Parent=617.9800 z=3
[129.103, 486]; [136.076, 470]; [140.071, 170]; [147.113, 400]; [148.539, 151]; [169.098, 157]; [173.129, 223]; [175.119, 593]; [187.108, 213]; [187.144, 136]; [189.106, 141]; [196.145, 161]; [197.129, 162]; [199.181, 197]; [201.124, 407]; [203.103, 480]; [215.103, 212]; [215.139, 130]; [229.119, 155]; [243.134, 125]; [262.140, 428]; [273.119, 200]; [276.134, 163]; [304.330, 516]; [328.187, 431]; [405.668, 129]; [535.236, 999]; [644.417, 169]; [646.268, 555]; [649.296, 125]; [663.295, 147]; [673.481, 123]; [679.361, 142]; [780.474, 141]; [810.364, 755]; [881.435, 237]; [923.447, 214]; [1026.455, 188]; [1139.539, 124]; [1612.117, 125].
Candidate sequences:
* VDLINSALCIFQGSEDK | secure
Error: +5.3 ppm
Measured neutral mass: 1850.918 Da
Order not shown by the fragments: V1-D2, I4-A7, G13-E15
Fragment matches:
  535.236 y(5)
  810.364 y(7)
  646.268 y(6)-NH3
  129.103 y(1)-H2O
  328.187 b(3)
  262.140 y(2)
  201.124 int. DL-CO
  147.113 y(1)
  923.447 y(8)
  187.108 a(2)
  215.103 b(2)
  273.119 int. NSA
  1026.455 y(9)
  276.134 int. FQ
  229.119 int. DL
  663.295 y(6)
  1139.539 y(10)

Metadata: For digestion, trypsin was used. Recorded on Q Exactive.